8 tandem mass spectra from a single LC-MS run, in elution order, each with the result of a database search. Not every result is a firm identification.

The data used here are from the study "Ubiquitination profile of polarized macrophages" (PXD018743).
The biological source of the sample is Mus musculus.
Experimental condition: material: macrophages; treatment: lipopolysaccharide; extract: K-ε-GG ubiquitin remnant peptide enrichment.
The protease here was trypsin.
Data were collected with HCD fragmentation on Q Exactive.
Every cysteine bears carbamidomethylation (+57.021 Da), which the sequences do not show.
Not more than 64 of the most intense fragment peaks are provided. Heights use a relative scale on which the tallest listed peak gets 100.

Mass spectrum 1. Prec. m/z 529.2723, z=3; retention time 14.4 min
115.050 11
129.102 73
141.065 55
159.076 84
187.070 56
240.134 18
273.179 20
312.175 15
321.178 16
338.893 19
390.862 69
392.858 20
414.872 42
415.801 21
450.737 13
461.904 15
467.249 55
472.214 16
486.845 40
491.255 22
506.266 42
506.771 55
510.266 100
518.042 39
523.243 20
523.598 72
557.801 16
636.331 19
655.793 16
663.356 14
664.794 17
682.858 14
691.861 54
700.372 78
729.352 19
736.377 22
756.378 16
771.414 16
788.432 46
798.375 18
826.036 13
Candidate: GEERPTQNEK(gg)RK (tentative)
Peaks accounted for: y1-H2O at 129.102, a2 at 159.076, b2 at 187.070, y3^2 at 273.179, y10^3 at 467.249, b4 at 472.214, y11^3 at 510.266, prec-NH3^3 at 523.598, y8^2 at 557.801, y10-NH3^2 at 691.861, y10^2 at 700.372, y11-NH3^2 at 756.378, y5-NH3 at 771.414, y5 at 788.432, b7 at 798.375

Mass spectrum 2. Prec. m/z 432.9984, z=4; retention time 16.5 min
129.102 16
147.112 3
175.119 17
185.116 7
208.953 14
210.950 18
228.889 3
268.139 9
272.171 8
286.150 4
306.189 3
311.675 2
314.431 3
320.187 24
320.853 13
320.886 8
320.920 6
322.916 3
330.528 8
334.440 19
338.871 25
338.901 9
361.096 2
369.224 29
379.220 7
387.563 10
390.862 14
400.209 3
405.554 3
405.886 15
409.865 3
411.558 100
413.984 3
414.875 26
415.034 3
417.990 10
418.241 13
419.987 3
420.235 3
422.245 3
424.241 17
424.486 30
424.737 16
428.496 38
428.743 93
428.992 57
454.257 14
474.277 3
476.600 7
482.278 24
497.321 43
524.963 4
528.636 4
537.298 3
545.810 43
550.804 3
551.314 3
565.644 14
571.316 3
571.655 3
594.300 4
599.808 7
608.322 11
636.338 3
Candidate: QRPTRPPRQDKPPR (fairly confident)
Peaks accounted for: y1 at 175.119, y3^2 at 185.116, b2-NH3 at 268.139, y2 at 272.171, b5-NH3^2 at 311.675, b5^2 at 320.187, b8^3 at 330.528, y3 at 369.224, b10^3 at 411.558, prec-H2O^4 at 428.496, prec-NH3^4 at 428.743, prec-NH3^4 13C at 428.992, b11^3 at 454.257, y12^3 at 482.278, y4 at 497.321, y9-NH3^2 at 537.298, y9^2 at 545.810, b9-NH3^2 at 550.804, internal-PPRQD at 594.300, b10-NH3^2 at 608.322

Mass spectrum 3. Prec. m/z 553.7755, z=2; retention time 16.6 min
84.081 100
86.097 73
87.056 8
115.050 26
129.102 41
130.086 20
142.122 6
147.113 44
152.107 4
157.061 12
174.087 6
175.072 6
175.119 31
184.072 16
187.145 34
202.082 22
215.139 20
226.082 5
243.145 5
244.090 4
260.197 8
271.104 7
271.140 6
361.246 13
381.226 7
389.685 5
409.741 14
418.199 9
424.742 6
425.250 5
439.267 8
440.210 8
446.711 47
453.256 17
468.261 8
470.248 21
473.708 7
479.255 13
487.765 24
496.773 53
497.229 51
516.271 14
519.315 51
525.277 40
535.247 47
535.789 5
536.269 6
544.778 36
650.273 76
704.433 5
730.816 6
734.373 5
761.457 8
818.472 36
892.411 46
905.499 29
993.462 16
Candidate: LTK(gg)DSSADR (fairly confident)
Peaks accounted for: imm. L/I at 86.097, y1 at 175.119, a2 at 187.145, b2 at 215.139, b3-H2O at 439.267, y7^2 at 446.711, y8^2 at 497.229, y5 at 535.247, y6 at 650.273, y7 at 892.411, y8 at 993.462

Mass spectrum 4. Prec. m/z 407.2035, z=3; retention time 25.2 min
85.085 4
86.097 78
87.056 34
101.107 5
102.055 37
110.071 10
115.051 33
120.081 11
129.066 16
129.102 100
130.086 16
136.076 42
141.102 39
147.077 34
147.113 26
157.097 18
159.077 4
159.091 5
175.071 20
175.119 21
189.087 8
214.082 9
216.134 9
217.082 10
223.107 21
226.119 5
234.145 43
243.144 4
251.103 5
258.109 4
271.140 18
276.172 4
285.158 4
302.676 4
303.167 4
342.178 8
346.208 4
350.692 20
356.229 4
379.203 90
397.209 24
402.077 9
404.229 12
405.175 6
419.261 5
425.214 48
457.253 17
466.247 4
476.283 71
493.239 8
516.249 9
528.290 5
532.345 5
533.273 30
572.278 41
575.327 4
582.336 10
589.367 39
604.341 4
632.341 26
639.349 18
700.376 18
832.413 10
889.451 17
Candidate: SSGVSYK(gg)YSK (fairly confident)
Peaks accounted for: imm. K at 101.107, y1-H2O at 129.102, y1-NH3 at 130.086, imm. Y at 136.076, a2 at 147.077, y1 at 147.113, b2 at 175.071, b3-H2O at 214.082, y2-H2O at 216.134, y2 at 234.145, y3-H2O at 379.203, y3 at 397.209, internal-SYK(gg) at 493.239, y4 at 639.349, y6 at 889.451

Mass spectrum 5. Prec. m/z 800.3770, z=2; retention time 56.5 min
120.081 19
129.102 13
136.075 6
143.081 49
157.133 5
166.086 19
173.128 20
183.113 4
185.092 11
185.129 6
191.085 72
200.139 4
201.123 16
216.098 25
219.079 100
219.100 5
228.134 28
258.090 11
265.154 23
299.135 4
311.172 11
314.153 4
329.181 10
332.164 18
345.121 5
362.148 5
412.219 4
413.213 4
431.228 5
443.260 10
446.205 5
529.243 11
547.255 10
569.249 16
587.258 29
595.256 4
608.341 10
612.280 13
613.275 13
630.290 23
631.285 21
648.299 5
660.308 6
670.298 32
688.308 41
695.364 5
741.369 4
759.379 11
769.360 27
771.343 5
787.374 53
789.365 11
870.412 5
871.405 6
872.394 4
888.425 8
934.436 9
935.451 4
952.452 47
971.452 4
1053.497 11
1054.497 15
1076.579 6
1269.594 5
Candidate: no peptide assigned

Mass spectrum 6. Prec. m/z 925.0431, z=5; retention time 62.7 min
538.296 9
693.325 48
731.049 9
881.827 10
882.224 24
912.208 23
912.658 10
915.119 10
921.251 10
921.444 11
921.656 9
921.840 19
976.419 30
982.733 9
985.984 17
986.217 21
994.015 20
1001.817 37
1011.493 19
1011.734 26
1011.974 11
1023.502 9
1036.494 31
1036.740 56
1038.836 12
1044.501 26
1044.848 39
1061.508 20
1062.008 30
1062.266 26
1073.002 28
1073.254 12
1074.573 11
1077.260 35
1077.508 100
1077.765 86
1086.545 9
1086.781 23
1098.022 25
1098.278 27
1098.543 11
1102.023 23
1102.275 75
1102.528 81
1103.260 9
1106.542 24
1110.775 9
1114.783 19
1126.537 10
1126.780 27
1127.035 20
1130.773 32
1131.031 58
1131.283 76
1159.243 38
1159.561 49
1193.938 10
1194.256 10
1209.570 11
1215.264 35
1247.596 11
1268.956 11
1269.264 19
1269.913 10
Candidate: no peptide assigned

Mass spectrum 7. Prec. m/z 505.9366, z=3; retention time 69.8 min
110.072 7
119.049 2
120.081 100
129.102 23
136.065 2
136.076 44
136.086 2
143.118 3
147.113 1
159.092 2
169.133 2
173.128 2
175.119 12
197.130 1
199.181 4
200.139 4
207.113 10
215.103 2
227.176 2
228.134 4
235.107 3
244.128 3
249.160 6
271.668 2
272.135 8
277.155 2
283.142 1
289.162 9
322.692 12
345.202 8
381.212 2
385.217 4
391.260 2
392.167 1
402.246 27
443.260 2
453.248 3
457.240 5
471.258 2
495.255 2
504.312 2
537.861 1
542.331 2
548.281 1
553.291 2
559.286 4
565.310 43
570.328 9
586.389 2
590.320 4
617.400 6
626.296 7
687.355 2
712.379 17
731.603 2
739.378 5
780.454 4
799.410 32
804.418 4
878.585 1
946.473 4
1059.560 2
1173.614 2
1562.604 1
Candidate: none found

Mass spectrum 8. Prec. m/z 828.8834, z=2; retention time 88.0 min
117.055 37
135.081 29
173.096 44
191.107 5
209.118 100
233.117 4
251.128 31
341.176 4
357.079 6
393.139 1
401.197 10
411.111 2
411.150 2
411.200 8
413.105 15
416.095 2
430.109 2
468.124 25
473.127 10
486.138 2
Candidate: unidentified